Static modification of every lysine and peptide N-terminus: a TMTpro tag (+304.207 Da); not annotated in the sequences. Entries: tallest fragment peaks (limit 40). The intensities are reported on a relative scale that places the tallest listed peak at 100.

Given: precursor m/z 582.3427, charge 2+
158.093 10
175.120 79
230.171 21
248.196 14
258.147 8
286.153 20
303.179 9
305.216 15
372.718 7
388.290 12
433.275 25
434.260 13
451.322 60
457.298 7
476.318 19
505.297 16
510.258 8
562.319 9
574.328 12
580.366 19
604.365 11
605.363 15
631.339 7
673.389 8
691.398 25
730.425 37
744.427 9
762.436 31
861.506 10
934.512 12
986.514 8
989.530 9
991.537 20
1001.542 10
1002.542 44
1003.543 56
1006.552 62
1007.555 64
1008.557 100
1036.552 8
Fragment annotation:
  175.120 y1
  303.179 y2
  730.425 y7
  434.260 b1
  505.297 b2
  604.365 b3
  691.398 b4
  762.436 b5
  861.506 b6
  158.093 y1-17
  286.153 y2-17
  673.389 b4-18
  744.427 b5-18
  258.147 AVS internal
  305.216 cleaved tag
Sequences that fit:
1. EAVSAVQR (very high, 99%)
Mods: only the fixed ones
Chemical formula: C43[13C]7H87N13[15N]2O16
Calculated monoisotopic mass: 1162.6631 Da
Mass error: +6.7 ppm
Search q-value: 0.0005
Observed mass: 1162.671 Da

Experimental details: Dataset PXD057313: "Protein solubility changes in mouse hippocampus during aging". Taxonomy: Mus musculus. Experimental condition: run type: fraction series; material: hippocampus; fraction: 27. The peptides result from digestion with trypsin. Measured on Orbitrap Exploris 480 (HCD).